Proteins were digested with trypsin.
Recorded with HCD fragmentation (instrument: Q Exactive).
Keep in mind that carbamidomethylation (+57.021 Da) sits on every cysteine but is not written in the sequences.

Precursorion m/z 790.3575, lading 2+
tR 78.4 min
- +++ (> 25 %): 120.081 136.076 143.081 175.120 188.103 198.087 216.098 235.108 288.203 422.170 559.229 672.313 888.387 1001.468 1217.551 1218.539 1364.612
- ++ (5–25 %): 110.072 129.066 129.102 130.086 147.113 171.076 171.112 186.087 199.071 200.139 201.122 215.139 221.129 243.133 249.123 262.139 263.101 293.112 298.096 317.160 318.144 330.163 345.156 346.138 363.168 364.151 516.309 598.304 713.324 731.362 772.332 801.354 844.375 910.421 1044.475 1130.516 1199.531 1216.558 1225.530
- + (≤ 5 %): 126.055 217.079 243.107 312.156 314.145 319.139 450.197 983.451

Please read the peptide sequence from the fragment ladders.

Given a precursor m/z of 790.3575 and a charge of 2+, the neutral mass equals 1578.700 Da.

Reading from the C-terminal end, the y series starts at water plus a proton (19.018):
y1 147.113: +128.095 = K
y2 262.139: +115.026 = D
y3 422.170: +160.031 = C(+57.02)
y4 559.229: +137.059 = H
y5 672.313: +113.084 = L/I
y6 801.354: +129.041 = E
y7 888.387: +87.033 = S
y8 1001.468: +113.081 = L/I
y9 1130.516: +129.048 = possibly E
y10 1217.551: +87.035 = S
y11 1364.612: +147.061 = F
Step from the last y ion to MH+: 215.10 = possibly N + T, or Q + S

The b series is read from the N-terminus and starts from a proton (1.007):
b2 216.098: +215.091 = possibly N + T, or Q + S
b3 363.168: +147.070 = F
b4 450.197: +87.029 = S

The steps fix {215.091}FS{129.048}LSELHCDK, where a mass stands for residues that they leave open. Any L could be I.

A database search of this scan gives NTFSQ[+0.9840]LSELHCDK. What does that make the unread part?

The gap of 215.091 is NT, calculated 215.091.
The gap of 129.048 is Q[+0.9840], calculated 129.043.
Its calculated mass is 1578.698 Da, and the precursor gives 1578.700.

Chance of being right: 99%
Ion assignments:
110.072	immonium H
120.081	immonium F
129.102	y1-H2O
130.086	y1-NH3
147.113	y1
188.103	a2
198.087	b2-H2O
199.071	b2-NH3
201.122	int(LS)
215.139	int(Q[+0.9840]L-CO)
216.098	b2
221.129	int(TF-CO)
235.108	int(FS)
243.133	int(Q[+0.9840]L)
249.123	int(TF)
262.139	y2
298.096	int(HC)
312.156	int(SQ[+0.9840]L-H2O)
330.163	int(SQ[+0.9840]L)
345.156	b3-H2O
346.138	b3-NH3
363.168	b3
364.151	int(FSQ[+0.9840])
422.170	y3
450.197	b4
559.229	y4
672.313	y5
801.354	y6
888.387	y7
983.451	y8-H2O
1001.468	y8
1130.516	y9
1199.531	y10-H2O
1217.551	y10
1364.612	y11